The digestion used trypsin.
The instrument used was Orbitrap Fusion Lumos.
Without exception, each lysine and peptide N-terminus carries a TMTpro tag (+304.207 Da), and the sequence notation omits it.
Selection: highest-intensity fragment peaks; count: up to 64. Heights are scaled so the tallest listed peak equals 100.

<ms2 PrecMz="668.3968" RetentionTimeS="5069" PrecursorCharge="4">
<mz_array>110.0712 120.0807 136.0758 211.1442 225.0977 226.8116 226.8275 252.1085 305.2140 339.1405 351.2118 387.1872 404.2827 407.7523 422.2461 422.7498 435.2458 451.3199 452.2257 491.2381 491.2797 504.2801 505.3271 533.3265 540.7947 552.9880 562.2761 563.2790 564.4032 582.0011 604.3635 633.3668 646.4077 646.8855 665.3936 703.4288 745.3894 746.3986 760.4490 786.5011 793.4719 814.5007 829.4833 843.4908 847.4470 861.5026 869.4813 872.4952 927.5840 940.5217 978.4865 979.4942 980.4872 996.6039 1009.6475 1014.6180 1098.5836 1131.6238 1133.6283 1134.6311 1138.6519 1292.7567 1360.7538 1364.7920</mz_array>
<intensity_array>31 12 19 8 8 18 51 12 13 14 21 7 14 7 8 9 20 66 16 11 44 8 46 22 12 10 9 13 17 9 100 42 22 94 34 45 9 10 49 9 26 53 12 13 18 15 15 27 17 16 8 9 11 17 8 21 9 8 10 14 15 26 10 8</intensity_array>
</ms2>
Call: ADLPLLSHNLPADFAALRK
Probability correct: 98%
Also possible: nothing close
Modifications: only the fixed ones
Molecular formula: C110[13C]14H202N28[15N]4O32
Precursor mass error: +2.5 ppm
Bond coverage: 11 of 18
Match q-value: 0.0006
Observed mass: 2669.558 Da
Order not fixed by the main ion series: A1-D2, P4-L5, P11-D13, F14-A15, A16-R18
Peaks accounted for: 451.3199 is y1+ +K | 1009.6475 is y6+ | 505.3271 is y6++ | 1292.7567 is y9+ +PAD | 646.8855 is y9++ | 703.4288 is y10++ +L | 760.4490 is y11++ +N | 552.9880 is y12+++ +H | 872.4952 is y13++ +S | 582.0011 is y13+++ | 491.2797 is b2+ +AD | 604.3635 is b3+ +L | 814.5007 is b5+ +PL | 927.5840 is b6+ +L | 1014.6180 is b7+ +S | 633.3668 is b9++ +HN | 940.5217 is b15++ | 996.6039 is b7-H2O+ | 786.5011 is a5+ | 211.1442 is internal-LP | 225.0977 is internal-SH | 252.1085 is internal-HN | 339.1405 is internal-SHN | 452.2257 is internal-LSHN | 110.0712 is immonium H | 120.0807 is immonium F | 305.2140 is whole tag
Likely interfering peptide: VFNFGATGIDNIK (3+, m/z 668.72): 564.4032 is y2+ | 665.3936 is b3+ | 793.4719 is y4+ | 869.4813 is b5+ | 1098.5836 is b8+